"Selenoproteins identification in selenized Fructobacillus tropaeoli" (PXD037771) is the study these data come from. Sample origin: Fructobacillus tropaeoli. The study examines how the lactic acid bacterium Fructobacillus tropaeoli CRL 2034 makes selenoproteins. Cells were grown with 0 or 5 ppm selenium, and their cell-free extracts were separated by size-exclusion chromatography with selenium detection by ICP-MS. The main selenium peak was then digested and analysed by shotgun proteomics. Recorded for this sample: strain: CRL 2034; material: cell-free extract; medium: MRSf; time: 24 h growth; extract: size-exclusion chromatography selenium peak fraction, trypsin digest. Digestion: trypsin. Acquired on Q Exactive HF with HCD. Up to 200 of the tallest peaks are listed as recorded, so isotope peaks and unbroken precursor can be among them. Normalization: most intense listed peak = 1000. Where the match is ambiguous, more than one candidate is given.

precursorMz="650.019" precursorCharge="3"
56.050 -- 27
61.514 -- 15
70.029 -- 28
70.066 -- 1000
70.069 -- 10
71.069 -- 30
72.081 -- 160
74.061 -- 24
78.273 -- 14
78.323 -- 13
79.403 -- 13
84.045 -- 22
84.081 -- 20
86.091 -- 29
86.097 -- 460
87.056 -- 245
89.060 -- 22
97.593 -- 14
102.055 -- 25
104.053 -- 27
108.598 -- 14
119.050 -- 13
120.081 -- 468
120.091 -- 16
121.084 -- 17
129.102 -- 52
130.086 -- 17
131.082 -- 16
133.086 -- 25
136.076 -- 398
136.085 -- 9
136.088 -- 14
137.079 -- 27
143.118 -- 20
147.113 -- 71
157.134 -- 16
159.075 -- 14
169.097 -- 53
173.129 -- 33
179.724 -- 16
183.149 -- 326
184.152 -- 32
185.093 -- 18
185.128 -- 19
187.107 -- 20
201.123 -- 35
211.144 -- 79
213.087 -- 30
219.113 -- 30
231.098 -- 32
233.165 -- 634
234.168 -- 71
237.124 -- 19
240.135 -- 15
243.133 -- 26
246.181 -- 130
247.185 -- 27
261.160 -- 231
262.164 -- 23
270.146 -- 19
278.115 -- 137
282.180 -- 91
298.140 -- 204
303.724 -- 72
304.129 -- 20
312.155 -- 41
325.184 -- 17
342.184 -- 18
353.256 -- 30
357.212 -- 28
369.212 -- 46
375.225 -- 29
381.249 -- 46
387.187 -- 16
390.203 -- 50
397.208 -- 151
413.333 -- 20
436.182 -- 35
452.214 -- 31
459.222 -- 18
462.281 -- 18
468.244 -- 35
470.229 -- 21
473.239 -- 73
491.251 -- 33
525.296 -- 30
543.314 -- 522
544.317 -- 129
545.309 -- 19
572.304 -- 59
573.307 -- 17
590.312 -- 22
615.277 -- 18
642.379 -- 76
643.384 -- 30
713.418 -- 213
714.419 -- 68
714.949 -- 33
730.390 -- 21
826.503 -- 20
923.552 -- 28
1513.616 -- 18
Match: FIETVGTYNPIAVPAEVK (0.99)
Matched intensity: 88%
Cleavages seen: 12 of 17
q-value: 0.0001
Species: Fructobacillus tropaeoli
Neutral mass: 1947.035 Da
Peak labels: 70.066 = imm. P, 71.069 = imm. P 13C, 72.081 = imm. V, 74.061 = y1(2+), 84.045 = imm. E-H2O, 84.081 = imm. K-NH3, 86.097 = imm. L/I, 87.056 = imm. N, 102.055 = imm. E, 120.081 = imm. F, 121.084 = imm. F 13C, 129.102 = y1-H2O, 130.086 = y1-NH3, 131.082 = int. GT-CO, 136.076 = imm. Y, 137.079 = imm. Y 13C, 147.113 = y1, 157.134 = int. IA-CO, 159.075 = int. GT, 169.097 = int. PA, 173.129 = int. TV-CO, 183.149 = int. PI-CO, 184.152 = int. PI-CO 13C, 185.128 = int. IA, 201.123 = int. TV, 211.144 = int. PI, 213.087 = int. ET-H2O, 231.098 = int. ET, 233.165 = a2, 234.168 = a2 13C, 243.133 = int. IE, 246.181 = y2, 247.185 = y2 13C, 261.160 = b2, 262.164 = b2 13C, 278.115 = int. YN, 282.180 = int. PIA, 298.140 = int. PAE, 325.184 = int. NPI, 357.212 = y7(2+), 375.225 = y3, 381.249 = int. PIAV, 387.187 = int. ETVG, 390.203 = b3, 397.208 = int. VPAE, 436.182 = int. GTYN, 462.281 = y9(2+), 473.239 = b4-H2O, 491.251 = b4, 525.296 = y5-H2O, 543.314 = y5, 544.317 = y5 13C, 572.304 = b5-H2O, 573.307 = b5-H2O 13C, 590.312 = b5, 642.379 = y6, 643.384 = y6 13C, 713.418 = y7, 714.419 = y7 13C, 826.503 = y8, 923.552 = y9